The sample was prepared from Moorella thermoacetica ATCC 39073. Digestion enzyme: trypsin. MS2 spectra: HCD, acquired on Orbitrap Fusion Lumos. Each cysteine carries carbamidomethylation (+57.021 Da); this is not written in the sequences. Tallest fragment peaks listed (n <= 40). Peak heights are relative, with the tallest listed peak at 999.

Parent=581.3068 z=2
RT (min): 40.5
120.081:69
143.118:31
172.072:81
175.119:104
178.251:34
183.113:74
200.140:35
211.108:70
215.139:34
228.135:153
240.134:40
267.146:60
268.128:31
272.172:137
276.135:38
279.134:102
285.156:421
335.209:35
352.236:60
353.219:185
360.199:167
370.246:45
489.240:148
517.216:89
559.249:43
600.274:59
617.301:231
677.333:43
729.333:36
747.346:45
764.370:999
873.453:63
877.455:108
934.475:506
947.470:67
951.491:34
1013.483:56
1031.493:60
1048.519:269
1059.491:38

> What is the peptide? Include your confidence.
INGIFQEGQR
Confidence: 99%

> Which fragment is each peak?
{"175.12": "y1", "360.20": "y3", "489.24": "y4", "617.30": "y5", "764.37": "y6", "877.46": "y7", "934.48": "y8", "1048.52": "y9", "228.14": "b2", "285.16": "b3", "600.27": "y5-NH3", "747.35": "y6-NH3", "1031.49": "y9-NH3", "211.11": "b2-NH3", "267.15": "b3-H2O", "268.13": "b3-NH3", "200.14": "a2", "172.07": "NG internal", "276.14": "FQ internal", "120.08": "imm. F"}

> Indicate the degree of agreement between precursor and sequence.
That is an error of +4.5 ppm, since the calculated m/z is 581.3042.

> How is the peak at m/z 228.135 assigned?
At m/z 228.135: b2, corresponding to the first 2 residues (IN), charge 1+.